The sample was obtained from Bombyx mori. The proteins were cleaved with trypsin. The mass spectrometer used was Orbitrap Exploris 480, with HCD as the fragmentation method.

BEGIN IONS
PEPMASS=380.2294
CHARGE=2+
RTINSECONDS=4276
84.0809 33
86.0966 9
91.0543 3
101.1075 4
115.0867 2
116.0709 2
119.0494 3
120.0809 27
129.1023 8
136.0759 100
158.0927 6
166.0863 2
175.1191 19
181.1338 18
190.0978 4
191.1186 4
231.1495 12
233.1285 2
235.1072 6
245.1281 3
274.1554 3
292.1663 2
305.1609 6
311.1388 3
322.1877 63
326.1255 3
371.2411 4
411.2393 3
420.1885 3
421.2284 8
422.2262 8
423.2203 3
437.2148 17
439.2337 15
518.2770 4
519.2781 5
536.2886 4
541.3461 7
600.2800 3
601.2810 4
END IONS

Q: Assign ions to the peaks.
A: 175.12: y(1) +R | 371.24: y(3) +PV | 541.35: y(5) +GI | 158.09: y(1)-NH3 | 191.12: a(2) | 86.10: imm L/I | 120.08: imm F

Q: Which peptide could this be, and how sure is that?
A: AFGIPVR (0.90)

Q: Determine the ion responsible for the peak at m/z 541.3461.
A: m/z 541.3461 is y(5): the last 5 residues (GIPVR), charge 1+.

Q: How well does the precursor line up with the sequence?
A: Expected m/z 380.2292; deviation +0.4 ppm.